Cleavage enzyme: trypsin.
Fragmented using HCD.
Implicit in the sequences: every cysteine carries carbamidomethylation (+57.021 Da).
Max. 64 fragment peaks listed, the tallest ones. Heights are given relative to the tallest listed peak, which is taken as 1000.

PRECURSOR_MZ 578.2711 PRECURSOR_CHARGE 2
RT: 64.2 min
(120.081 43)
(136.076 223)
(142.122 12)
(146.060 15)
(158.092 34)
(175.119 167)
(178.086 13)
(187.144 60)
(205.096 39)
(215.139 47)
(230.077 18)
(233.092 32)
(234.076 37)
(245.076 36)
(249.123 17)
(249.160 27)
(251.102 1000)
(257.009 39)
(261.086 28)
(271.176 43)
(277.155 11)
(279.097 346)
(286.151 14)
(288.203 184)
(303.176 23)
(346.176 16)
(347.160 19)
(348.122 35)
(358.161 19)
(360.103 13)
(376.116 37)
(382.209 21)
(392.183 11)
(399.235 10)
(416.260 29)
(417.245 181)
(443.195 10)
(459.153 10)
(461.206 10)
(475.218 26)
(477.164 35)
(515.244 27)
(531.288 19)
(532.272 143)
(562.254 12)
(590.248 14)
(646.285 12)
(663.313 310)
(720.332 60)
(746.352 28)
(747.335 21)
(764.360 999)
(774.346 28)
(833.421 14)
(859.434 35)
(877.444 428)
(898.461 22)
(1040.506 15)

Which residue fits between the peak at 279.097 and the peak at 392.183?
It works out to 113.086, which fits leucine or isoleucine (L/I) (residue mass 113.084).

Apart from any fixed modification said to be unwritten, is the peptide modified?
Yes, record deamidation on N1.

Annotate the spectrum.
* 175.119 = y1+
* 288.203 = y2+
* 417.245 = y3+
* 532.272 = y4+
* 663.313 = y5+
* 764.360 = y6+
* 877.444 = y7+
* 1040.506 = y8+
* 279.097 = b2+
* 392.183 = b3+
* 158.092 = y1-NH3+
* 271.176 = y2-NH3+
* 399.235 = y3-H2O+
* 515.244 = y4-NH3+
* 646.285 = y5-NH3+
* 746.352 = y6-H2O+
* 747.335 = y6-NH3+
* 859.434 = y7-H2O+
* 261.086 = b2-H2O+
* 475.218 = b4-H2O+
* 251.102 = a2+
* 187.144 = internal IT-CO
* 215.139 = internal IT
* 245.076 = internal DE
* 249.160 = internal YI-CO
* 277.155 = internal YI
* 348.122 = internal TMD
* 358.161 = internal DEL
* 376.116 = internal MDE
* 461.206 = internal ITMD
* 477.164 = internal TMDE
* 136.076 = imm(Y)

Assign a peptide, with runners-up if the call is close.
N(deam)YITMDELR
Estimated probability: 99%